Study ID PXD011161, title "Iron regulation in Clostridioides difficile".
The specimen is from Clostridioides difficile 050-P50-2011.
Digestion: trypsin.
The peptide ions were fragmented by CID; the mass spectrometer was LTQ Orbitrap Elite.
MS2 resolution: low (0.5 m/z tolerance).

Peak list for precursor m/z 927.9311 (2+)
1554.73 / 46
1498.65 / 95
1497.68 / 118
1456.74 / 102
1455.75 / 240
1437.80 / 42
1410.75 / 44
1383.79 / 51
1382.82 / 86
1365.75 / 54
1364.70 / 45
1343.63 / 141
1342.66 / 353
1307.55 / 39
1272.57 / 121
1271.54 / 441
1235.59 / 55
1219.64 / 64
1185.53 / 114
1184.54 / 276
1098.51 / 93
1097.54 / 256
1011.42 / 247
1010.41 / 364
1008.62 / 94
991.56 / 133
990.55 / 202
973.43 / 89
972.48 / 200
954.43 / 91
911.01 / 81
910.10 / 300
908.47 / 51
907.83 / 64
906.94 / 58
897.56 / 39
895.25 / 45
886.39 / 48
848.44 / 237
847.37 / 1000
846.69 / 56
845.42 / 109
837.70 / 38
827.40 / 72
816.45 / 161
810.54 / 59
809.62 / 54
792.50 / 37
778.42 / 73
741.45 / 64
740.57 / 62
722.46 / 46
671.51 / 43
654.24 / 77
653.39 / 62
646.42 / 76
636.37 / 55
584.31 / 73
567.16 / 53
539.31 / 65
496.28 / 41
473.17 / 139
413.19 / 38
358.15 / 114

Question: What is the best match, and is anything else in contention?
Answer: NGEVLASSSYPNYDPNK
Match probability: 0.99

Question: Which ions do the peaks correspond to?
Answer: y3 358.15 | y4 473.17 | b5-NH3 496.28 | b6-NH3 567.16 | b6 584.31 | y5 636.37 | b7-H2O 653.39 | b7-NH3 654.24 | b7 671.51 | b8-NH3 741.45 | b9-H2O 827.40 | b9 845.42 | y7 847.37 | y7 iso1 848.44 | b10-H2O 990.55 | b10-H2O iso1 991.56 | b10 1008.62 | y8 1010.41 | y8 iso1 1011.42 | y9 1097.54 | y9 iso1 1098.51 | y10 1184.54 | y10 iso1 1185.53 | b12 1219.64 | y11 1271.54 | y11 iso1 1272.57 | y12 1342.66 | y12 iso1 1343.63 | b13-H2O 1364.70 | b13-NH3 1365.75 | y13-H2O 1437.80 | y13 1455.75 | y13 iso1 1456.74 | b14 1497.68 | b14 iso1 1498.65 | y14 1554.73

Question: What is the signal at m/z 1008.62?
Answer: The signal at m/z 1008.62 is annotated b10: the first 10 residues (NGEVLASSSY), charge 1+.